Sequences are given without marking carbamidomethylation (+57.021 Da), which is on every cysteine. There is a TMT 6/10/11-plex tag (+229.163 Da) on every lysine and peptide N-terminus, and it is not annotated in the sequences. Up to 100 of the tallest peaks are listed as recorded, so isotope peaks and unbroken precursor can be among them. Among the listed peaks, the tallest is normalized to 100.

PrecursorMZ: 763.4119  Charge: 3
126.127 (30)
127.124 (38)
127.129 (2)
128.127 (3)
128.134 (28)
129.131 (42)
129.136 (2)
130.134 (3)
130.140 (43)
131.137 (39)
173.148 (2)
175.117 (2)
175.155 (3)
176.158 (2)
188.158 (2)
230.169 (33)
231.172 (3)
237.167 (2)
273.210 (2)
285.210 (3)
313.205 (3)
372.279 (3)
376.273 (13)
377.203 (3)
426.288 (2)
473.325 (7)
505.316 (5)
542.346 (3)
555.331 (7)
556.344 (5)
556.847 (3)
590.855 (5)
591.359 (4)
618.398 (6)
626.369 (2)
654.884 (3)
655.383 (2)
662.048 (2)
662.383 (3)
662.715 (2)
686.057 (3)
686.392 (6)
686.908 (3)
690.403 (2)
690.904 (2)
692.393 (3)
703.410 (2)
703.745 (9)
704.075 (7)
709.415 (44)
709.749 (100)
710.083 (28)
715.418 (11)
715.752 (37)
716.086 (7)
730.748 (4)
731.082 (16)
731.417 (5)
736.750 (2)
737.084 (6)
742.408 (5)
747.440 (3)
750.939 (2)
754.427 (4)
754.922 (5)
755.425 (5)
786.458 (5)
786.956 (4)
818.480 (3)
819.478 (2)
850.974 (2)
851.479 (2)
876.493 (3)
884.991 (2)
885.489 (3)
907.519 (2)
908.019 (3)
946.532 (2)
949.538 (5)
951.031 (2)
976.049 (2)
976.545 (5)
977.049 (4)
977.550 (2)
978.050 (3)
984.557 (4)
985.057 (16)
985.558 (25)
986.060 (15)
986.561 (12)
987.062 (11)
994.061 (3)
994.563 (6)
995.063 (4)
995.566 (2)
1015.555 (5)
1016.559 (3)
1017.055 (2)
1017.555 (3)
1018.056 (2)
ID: M(ox)LEAQKS(ph)QAELEK
Match confidence: 90%
Molecular formula: C87[13C]12H170N20[15N]3O33PS | Calculated monoisotopic mass: 2287.2103 Da | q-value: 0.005 | From protein: WW domain-containing protein (CHLRE_06g278234v5, A0A2K3DP80) | Organism: Chlamydomonas reinhardtii
Annotated peaks: 376.273: y(1) | 505.316: y(2) | 618.398: y(3) | 747.440: y(4) | 818.480: y(5) | 946.532: y(6) | 377.203: b(1) | 1015.555: y(7)-H3PO4 | 686.908: y(8)-H3PO4²⁺ | 750.939: y(9)-H3PO4²⁺ | 786.458: y(10)-H3PO4²⁺ | 850.974: y(11)-H3PO4²⁺ | 907.519: y(12)-H3PO4²⁺ | 426.288: b(2)-CH4SO | 555.331: b(3)-CH4SO | 626.369: b(4)-CH4SO | 754.427: b(5)-CH4SO | 730.748: precursor-H3PO4³⁺ | 230.169: whole tag | 126.127: reporter ion | 127.124: reporter ion | 127.129: reporter ion | 128.127: reporter ion | 128.134: reporter ion | 129.131: reporter ion | 129.136: reporter ion | 130.134: reporter ion | 130.140: reporter ion | 131.137: reporter ion | 231.172: whole tag isotope | 786.956: y(10)-H3PO4²⁺ isotope | 819.478: y(5) isotope | 851.479: y(11)-H3PO4²⁺ isotope | 908.019: y(12)-H3PO4²⁺ isotope | 1016.559: y(7)-H3PO4 isotope | 1017.555: y(7)-H3PO4 2nd isotope

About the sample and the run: Sample origin: Chlamydomonas reinhardtii. Cleaved with trypsin. Fragmentation was carried out by HCD.